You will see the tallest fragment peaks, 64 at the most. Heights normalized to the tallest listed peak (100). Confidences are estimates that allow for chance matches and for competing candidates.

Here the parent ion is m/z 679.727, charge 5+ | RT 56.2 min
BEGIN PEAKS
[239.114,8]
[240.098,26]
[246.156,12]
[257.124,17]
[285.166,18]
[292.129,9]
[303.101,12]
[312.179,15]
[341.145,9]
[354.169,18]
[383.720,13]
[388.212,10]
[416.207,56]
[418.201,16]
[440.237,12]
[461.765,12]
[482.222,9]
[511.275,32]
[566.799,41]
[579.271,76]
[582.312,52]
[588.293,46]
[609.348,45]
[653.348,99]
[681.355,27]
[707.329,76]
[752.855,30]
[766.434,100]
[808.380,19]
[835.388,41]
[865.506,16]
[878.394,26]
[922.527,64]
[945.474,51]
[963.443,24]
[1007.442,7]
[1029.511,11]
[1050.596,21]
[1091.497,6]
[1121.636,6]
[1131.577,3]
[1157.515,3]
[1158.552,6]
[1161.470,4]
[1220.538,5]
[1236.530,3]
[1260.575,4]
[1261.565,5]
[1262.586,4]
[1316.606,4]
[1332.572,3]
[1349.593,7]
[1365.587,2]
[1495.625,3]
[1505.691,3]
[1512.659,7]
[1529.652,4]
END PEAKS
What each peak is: int QQ = 257.124 | b2 = 285.166 | int YQ = 292.129 | y2 = 312.179 | b5++ = 354.169 | y7++ = 383.720 | a3 = 388.212 | b3 = 416.207 | b6++ = 418.201 | y3 = 440.237 | y9++ = 461.765 | b7++ = 482.222 | y4 = 511.275 | b4 = 579.271 | y5 = 582.312 | y6 = 653.348 | b5 = 707.329 | y7 = 766.434 | b6 = 835.388 | y8 = 865.506 | b13++ = 878.394 | y9 = 922.527 | b7 = 963.443 | y10 = 1050.596 | b8 = 1091.497 | b9 = 1220.538 | b10-NH3 = 1332.572 | b10 = 1349.593 | b11-NH3 = 1495.625 | b11 = 1512.659
Candidate sequences:
  RQMYQQQQEEYKDWASSSAQGVIAAAQHR: firm
Mods: none
Calculated mass: 3393.5909 Da
Share of listed intensity explained: 69%
Bonds covered: 20 of 28
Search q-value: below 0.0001
Protein match: Transcription factor 20 (Tcf20, Q9EPQ8)
Location: 1115-1143

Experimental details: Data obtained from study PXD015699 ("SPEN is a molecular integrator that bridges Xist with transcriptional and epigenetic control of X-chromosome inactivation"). The sample analysed here came from Mus musculus. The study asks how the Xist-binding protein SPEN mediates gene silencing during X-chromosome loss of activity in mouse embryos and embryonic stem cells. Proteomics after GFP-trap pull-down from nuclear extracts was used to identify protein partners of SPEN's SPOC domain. Recorded for this sample: material: nuclear extract; extract: GFP-trap immunoprecipitate. Peptides were produced with trypsin as the protease. How were the spectra acquired? On Q Exactive HF-X, using HCD.